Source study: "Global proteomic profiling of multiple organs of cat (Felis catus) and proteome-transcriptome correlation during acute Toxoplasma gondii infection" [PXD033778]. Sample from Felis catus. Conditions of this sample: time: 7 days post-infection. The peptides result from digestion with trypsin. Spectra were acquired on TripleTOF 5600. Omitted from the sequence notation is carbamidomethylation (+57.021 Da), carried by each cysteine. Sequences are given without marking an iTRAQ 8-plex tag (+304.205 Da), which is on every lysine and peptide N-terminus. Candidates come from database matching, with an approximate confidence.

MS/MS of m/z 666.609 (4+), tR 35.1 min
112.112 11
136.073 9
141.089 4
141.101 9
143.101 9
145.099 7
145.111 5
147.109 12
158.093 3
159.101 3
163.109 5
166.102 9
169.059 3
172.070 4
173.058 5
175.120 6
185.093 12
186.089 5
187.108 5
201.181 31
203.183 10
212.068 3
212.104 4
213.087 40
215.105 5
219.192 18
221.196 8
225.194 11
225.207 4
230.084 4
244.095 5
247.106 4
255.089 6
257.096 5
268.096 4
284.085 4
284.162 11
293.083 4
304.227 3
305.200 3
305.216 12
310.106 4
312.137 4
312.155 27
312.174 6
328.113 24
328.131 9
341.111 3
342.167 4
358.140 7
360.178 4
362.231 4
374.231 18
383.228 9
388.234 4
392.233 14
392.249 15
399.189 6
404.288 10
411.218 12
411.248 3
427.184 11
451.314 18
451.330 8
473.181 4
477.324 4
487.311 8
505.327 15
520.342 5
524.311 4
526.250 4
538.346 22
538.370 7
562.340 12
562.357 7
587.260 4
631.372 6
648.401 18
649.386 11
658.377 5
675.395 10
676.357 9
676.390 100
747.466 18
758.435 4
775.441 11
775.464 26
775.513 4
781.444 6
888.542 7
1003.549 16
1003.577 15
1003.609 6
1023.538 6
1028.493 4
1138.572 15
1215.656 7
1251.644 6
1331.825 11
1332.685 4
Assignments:
y1: 451.314
y2: 538.346
y4: 781.444
y7: 1023.538
b1: 392.249
b2: 505.327
b3: 562.357
b4: 676.390
b5: 775.464
b6: 888.542
b7: 1003.577
b9: 1215.656
y2-H2O: 520.342
y3-H2O: 648.401
y3-NH3: 649.386
y10-NH3: 1332.685
b2-H2O: 487.311
b4-H2O: 658.377
b5-NH3: 758.435
a5: 747.466
internal PDV: 312.155
internal DPD: 328.113
internal DPDV: 427.184
internal PDVVI: 524.311
Best candidate: SLGNVIDPDVVINGGQDQSK
Chance of being right: 90%
Molecular formula: C100[13C]14H191N31[15N]2O39 | Explained intensity: 39% | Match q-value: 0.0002 | Species: Felis catus